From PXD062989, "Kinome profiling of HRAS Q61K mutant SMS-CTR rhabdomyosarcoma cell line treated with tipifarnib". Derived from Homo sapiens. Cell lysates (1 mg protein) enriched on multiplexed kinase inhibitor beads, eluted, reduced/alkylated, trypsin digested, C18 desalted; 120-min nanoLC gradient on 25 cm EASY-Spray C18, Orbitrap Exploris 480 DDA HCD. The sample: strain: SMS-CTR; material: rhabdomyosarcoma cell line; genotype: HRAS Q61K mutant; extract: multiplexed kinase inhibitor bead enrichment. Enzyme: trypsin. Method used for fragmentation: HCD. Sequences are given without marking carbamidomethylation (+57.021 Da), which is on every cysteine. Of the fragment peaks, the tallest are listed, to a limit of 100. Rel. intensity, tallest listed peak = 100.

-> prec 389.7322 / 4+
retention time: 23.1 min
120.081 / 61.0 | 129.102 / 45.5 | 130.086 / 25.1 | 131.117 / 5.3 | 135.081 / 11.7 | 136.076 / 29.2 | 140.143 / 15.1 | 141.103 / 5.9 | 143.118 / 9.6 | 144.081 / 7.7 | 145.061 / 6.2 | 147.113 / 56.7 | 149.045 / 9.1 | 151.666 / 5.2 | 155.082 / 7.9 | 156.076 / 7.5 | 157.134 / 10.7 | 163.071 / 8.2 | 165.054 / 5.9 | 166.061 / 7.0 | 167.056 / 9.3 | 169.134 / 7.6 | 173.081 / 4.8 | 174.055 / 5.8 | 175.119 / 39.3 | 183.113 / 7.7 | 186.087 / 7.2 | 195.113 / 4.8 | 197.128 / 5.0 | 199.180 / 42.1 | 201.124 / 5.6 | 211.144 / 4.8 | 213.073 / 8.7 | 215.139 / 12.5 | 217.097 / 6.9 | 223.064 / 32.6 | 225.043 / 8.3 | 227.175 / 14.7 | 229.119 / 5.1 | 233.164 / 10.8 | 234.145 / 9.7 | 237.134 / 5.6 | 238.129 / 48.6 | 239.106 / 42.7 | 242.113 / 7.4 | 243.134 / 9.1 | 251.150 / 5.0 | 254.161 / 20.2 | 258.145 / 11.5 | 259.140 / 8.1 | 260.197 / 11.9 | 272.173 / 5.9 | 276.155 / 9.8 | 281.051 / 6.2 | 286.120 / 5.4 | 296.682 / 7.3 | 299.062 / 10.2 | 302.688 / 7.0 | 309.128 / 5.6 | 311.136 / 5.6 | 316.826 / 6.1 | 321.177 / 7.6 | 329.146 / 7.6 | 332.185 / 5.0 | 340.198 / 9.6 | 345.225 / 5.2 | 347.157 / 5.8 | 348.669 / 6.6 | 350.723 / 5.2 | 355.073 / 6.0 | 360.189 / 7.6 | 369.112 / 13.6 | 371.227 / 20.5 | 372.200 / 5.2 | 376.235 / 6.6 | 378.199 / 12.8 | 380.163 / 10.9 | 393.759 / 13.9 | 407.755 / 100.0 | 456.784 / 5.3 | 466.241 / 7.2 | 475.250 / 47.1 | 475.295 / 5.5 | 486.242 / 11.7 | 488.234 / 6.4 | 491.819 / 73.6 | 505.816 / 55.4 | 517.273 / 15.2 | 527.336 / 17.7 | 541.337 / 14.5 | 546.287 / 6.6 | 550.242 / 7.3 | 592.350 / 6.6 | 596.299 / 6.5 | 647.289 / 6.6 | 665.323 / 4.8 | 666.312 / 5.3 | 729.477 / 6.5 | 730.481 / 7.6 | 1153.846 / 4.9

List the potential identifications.
PRPPRPLPVAPGSSK
Confidence: 0.99

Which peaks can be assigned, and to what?
129.102: y1-H2O, 130.086: y1-NH3, 147.113: y1, 234.145: y2, 237.134: b2-NH3, 238.129: y5²⁺, 242.113: internal PGS, 254.161: b2, 272.173: b7³⁺, 302.688: b5²⁺, 321.177: y3, 329.146: internal PGSS, 360.189: y4-H2O, 378.199: y4, 407.755: b7²⁺, 475.250: y5, 505.816: b9²⁺, 541.337: b10²⁺, 546.287: y6

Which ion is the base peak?
The ion at m/z 407.755 is b7²⁺, corresponding to the first 7 residues (PRPPRPL), charge 2+.

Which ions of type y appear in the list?
y1, y2, y3, y4, y5 and y6.

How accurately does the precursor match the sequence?
The calculated m/z is 389.7321, so the error is +0.2 ppm.